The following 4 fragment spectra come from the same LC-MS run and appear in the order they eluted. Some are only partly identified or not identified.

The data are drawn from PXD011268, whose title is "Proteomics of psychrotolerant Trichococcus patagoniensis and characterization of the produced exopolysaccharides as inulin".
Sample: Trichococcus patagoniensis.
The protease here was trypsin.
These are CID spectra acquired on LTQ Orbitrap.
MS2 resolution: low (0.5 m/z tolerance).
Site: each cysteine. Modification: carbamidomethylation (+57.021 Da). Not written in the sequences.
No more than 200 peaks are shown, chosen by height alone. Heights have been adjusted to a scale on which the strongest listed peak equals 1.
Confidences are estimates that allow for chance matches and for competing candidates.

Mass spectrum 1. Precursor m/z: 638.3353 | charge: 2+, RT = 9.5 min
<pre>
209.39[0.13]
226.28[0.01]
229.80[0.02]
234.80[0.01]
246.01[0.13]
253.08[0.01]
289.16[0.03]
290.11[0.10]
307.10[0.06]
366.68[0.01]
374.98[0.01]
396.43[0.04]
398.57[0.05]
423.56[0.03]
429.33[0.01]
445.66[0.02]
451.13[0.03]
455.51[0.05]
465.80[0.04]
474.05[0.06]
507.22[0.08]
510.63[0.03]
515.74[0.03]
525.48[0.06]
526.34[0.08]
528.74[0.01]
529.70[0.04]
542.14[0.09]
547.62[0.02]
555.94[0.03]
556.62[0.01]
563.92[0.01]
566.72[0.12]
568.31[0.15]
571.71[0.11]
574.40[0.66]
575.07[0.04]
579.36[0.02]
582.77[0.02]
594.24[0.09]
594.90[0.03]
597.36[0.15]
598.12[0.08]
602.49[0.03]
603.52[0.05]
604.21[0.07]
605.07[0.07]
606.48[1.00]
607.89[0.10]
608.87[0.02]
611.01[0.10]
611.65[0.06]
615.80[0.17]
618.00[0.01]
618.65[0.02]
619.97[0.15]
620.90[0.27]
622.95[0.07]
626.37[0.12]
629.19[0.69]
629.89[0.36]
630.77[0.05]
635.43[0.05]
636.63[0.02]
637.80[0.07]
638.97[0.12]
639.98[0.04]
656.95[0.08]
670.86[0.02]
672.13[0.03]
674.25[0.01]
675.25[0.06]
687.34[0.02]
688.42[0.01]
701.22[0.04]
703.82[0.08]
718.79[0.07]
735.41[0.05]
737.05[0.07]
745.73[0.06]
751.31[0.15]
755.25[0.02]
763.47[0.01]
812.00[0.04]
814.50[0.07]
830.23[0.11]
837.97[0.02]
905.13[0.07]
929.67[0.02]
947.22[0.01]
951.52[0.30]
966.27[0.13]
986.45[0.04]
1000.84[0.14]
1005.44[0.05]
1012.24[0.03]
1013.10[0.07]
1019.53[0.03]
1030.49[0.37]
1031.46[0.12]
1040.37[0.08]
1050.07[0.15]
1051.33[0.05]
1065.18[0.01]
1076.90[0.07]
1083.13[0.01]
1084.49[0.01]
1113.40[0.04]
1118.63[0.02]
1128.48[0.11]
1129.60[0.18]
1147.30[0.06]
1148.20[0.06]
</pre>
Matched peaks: 246.01 is y2; 604.21 is y6; 751.31 is y7; 951.52 is y9; 574.40 is y11(2+); 830.23 is b8; 1030.49 is b10; 1129.60 is b11; 307.10 is b3-18; 507.22 is b5-18; 629.19 is parent-18(2+); 1031.46 is b10 M+1
ID: KPVAEM(+15.99)SAAEVK (99%)
Elemental formula: C54H94N14O19S; Bonds covered: 7 of 11; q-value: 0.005

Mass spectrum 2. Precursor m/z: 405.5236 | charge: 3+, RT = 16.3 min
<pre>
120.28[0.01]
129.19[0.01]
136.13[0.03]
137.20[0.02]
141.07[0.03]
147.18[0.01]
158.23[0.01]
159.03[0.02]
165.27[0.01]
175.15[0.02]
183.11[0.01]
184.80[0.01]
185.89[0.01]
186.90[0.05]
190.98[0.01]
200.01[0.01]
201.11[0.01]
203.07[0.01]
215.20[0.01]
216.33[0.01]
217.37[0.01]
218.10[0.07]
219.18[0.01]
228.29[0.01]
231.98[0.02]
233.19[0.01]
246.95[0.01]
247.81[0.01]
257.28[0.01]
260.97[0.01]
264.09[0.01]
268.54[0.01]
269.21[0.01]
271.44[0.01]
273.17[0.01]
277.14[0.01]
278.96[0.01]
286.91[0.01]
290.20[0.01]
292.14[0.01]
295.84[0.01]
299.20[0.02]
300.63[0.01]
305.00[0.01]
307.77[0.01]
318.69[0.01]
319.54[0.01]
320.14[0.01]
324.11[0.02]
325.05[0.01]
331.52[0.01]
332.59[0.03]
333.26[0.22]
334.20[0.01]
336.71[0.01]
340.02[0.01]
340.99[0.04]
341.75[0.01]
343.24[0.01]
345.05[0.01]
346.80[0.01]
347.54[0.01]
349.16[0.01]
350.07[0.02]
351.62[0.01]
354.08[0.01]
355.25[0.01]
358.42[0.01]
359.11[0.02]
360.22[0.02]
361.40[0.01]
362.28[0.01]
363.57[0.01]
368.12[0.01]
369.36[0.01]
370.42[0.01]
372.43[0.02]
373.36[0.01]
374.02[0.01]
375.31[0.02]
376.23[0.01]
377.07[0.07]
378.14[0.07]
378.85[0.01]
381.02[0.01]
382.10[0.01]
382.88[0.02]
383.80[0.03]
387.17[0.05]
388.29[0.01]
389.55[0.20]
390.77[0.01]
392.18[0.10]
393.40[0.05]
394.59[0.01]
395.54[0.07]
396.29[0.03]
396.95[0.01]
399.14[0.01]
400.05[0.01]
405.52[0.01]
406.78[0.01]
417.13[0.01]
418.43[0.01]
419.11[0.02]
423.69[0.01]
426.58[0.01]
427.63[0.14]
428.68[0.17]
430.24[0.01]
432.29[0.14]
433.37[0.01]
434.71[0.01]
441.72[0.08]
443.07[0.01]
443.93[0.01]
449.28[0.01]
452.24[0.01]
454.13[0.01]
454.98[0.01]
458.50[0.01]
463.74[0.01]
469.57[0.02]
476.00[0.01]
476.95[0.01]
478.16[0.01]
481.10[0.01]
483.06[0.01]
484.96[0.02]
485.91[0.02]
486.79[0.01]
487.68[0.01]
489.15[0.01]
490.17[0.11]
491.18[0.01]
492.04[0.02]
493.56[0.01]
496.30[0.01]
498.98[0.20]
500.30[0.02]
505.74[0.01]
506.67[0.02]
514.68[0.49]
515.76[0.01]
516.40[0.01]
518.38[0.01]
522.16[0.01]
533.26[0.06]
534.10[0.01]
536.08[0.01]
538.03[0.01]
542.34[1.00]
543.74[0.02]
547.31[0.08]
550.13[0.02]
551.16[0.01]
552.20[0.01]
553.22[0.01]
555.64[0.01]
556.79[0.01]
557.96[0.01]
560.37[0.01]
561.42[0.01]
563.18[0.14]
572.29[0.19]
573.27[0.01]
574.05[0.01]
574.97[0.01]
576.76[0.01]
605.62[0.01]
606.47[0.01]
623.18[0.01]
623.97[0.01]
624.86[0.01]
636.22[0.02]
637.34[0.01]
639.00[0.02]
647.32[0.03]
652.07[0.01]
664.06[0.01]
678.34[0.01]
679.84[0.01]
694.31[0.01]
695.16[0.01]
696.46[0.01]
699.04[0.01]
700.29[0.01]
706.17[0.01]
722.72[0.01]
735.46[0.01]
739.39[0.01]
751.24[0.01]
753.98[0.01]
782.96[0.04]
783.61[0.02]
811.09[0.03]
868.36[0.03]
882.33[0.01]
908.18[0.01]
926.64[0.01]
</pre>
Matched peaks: 231.98 is y2; 333.26 is y3; 432.29 is y4; 868.36 is y7; 498.98 is y8(2+); 542.34 is y9(2+); 392.18 is b6(2+); 441.72 is b7(2+); 490.17 is y8-18(2+) or y8-17(2+); 433.37 is y4 M+1
ID: MSKECFVTGR (90%)
Elemental formula: C50H83N15O16S2; Bonds covered: 6 of 9; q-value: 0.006

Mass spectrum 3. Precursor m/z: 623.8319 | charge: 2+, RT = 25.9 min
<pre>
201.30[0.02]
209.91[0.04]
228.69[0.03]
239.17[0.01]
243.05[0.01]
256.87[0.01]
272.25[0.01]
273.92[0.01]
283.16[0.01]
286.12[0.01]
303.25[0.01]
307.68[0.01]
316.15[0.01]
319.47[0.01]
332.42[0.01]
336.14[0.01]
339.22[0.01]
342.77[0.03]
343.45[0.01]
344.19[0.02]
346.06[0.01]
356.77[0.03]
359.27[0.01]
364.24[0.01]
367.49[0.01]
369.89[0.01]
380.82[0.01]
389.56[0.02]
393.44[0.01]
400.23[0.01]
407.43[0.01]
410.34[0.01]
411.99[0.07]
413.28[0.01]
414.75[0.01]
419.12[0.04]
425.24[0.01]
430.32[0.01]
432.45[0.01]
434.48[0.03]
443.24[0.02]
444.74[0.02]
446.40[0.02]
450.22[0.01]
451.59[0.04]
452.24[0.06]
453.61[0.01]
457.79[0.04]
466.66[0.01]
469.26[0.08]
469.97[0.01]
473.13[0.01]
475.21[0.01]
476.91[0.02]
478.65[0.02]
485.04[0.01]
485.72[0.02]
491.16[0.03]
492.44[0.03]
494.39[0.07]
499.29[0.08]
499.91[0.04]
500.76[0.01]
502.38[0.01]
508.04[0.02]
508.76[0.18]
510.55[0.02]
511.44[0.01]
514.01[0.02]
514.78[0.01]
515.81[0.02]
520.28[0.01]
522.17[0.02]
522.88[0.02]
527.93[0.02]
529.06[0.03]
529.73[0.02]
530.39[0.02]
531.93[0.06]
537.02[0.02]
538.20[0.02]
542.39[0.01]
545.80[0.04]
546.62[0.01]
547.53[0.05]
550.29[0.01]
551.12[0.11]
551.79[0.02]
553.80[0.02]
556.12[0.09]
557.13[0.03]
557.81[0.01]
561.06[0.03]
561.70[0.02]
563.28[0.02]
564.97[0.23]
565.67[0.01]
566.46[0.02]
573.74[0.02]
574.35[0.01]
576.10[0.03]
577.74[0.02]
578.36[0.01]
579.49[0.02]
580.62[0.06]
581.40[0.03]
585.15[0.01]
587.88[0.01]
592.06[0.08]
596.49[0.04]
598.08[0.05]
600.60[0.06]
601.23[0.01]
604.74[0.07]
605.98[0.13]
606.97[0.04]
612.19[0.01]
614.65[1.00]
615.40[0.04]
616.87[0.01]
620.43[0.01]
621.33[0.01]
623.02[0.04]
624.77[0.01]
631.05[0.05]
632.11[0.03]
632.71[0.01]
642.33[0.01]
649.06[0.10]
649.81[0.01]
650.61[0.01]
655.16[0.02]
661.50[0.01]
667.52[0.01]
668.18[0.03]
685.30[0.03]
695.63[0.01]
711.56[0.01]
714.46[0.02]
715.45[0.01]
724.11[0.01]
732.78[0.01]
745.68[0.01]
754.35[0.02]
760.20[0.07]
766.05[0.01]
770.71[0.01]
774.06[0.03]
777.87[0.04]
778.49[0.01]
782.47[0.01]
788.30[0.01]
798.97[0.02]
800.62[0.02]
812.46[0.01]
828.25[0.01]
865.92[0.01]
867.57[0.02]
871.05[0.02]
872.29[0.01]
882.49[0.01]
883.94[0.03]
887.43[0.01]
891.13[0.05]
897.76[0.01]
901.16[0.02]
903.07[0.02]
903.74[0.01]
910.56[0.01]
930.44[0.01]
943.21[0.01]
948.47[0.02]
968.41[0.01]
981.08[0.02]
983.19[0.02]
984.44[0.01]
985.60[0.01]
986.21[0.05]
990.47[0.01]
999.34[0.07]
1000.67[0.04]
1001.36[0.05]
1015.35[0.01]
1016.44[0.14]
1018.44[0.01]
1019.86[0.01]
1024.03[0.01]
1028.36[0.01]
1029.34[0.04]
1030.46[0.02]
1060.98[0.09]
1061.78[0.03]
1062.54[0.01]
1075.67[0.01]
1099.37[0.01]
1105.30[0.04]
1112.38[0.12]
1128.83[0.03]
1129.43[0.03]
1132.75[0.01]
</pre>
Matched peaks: 649.06 is y6; 469.26 is b4; 685.30 is b6; 1016.44 is b9; 508.76 is b9(2+); 1129.43 is b10; 760.20 is y7-18; 452.24 is b4-17; 999.34 is b9-17; 1112.38 is b10-17; 614.65 is parent-18(2+)
ID: QKVLESSEDLV (99%)
Elemental formula: C53H91N13O21; Bonds covered: 5 of 10; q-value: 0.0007

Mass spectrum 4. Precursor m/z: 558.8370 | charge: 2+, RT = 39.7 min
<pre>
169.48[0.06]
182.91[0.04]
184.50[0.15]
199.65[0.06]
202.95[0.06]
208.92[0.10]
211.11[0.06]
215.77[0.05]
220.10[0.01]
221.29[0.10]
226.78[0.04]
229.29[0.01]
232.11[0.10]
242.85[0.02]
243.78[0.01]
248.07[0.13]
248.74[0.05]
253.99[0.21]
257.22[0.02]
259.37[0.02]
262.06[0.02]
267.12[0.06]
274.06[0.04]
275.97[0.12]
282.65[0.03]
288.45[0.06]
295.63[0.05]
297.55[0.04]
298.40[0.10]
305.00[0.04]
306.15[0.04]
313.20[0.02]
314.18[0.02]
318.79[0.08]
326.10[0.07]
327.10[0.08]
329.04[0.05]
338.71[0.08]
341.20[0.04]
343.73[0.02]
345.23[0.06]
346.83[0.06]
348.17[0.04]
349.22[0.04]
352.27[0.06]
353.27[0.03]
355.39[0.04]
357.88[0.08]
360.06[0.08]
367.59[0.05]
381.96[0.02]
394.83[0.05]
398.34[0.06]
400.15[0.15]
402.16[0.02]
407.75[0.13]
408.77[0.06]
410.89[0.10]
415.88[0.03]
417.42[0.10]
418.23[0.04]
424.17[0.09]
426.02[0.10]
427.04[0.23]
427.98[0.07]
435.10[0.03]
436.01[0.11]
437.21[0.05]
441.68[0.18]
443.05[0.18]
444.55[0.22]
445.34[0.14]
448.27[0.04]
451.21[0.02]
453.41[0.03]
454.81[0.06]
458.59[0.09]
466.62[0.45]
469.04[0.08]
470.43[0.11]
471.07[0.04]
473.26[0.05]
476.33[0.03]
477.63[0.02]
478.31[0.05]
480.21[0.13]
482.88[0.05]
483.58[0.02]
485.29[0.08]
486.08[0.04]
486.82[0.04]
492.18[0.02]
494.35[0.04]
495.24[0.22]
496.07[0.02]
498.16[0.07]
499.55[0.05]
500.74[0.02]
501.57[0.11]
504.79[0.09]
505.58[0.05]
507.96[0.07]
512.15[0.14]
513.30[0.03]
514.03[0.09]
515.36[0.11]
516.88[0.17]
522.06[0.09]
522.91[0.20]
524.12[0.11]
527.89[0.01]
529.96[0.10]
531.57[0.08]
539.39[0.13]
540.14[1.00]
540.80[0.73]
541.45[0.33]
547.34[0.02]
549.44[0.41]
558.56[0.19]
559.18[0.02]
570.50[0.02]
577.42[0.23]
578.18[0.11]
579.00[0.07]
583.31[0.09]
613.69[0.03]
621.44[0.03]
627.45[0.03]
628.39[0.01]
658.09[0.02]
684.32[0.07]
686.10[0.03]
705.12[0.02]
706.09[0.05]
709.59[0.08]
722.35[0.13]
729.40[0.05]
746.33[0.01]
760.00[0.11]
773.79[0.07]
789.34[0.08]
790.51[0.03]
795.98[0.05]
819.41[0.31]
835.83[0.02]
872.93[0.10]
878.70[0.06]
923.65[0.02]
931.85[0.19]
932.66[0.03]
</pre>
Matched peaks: 577.42 is y5; 819.41 is y7; 466.62 is y8(2+); 298.40 is b3; 540.14 is b5; 549.44 is parent-18(2+)
ID: LAILEAYVPK (80%)